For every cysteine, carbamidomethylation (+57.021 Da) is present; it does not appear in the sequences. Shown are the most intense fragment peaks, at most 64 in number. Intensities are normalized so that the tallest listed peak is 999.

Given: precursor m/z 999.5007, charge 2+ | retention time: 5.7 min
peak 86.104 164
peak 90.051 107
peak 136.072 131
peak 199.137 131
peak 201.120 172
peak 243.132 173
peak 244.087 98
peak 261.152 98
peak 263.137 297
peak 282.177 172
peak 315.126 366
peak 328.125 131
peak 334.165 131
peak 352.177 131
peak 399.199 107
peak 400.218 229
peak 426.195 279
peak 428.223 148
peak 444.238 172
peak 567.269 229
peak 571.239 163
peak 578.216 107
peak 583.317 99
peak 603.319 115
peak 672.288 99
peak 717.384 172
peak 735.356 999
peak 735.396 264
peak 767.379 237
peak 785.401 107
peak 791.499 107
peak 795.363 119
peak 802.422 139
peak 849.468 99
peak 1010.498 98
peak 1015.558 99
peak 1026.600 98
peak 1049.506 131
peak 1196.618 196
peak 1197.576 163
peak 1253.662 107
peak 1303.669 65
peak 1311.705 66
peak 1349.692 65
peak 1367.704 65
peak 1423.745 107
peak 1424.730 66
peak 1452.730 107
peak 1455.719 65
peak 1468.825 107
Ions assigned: y(4) at 567.27, y(6) +PA at 735.36, y(9) +NSI at 1049.51, y(10) +F at 1196.62, y(12) +NL at 1423.75, b(3) +AQD at 315.13, b(4) +I at 428.22, b(7) +FNL at 802.42, y(6)-H2O at 717.38, b(6)-NH3 at 672.29, b(7)-NH3 at 785.40, a(4) at 400.22, IPA internal at 282.18, PAEQ internal at 426.20, y(12) M+1 at 1424.73
Plausible peptides:
  AQDIFNLFNSIPAEQYK (0.90)
Error: -1.3 ppm; Measured neutral mass: 1996.987 Da; Cleavage: one end was not made by the enzyme; Order not shown by the fragments: A1-D3, N6-L7, N9-I11, P12-A13, E14-K17

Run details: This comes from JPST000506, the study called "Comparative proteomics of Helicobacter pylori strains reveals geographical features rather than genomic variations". Experimental condition: organism: Helicobacter pylori. Proteins were cut into peptides with trypsin.